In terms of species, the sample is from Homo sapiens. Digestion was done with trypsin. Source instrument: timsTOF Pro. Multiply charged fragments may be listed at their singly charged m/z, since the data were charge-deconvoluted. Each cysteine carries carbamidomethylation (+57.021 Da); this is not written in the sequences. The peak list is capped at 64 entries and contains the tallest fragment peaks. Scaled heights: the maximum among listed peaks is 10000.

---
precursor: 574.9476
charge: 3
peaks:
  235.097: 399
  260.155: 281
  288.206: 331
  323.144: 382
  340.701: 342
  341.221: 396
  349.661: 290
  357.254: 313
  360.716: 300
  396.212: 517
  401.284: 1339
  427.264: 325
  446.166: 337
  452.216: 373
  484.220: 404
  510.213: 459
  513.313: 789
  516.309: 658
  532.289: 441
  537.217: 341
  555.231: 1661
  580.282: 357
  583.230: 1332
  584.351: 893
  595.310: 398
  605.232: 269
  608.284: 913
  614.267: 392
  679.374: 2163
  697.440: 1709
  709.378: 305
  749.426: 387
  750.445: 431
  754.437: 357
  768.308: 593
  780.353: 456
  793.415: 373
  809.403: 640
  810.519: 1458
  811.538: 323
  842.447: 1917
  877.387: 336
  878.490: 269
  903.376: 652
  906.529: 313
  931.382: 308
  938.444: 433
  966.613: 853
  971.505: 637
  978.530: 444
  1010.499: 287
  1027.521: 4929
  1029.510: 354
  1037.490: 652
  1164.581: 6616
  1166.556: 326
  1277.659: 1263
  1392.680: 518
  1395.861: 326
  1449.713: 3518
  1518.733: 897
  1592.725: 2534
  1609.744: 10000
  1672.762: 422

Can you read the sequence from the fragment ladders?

The precursor ion (m/z 574.9476, charge 3+) has a neutral mass of 1721.821 Da.

From a start of water plus a proton (19.018), the y ions read from the C-terminal end:
y2 288.206: +269.188 = possibly L/I + R (order not shown)
y3 401.284: +113.078 = L/I
y4 516.309: +115.025 = D
y5 679.374: +163.065 = Y
y6 842.447: +163.073 = Y
y8 1027.521: +185.074 = possibly A + N, or G + Q (order not shown)
y9 1164.581: +137.060 = H
y10 1277.659: +113.078 = L/I
y11 1392.680: +115.021 = D
y12 1449.713: +57.033 = G
y13 1609.744: +160.031 = C(+57.02)
Final y -> MH+: 113.08 = L/I

These singly charged ions give only part of the sequence: LCGDLH[185.074 Da]YYDL[269.188 Da]. Each L may be isoleucine.

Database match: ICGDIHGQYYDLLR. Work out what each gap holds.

185.074: GQ, 185.080 by calculation
269.188: LR, 269.185 by calculation
The whole peptide comes to 1721.820 Da, against 1721.821 measured.

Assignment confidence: almost certain
Peak annotations: 288.21 y2, 401.28 y3, 516.31 y4, 679.37 y5, 842.45 y6, 1027.52 y8, 1164.58 y9, 1277.66 y10, 1392.68 y11, 1449.71 y12, 1609.74 y13, 446.17 b4, 1010.50 y8-17, 1592.73 y13-17, 323.14 int. HGQ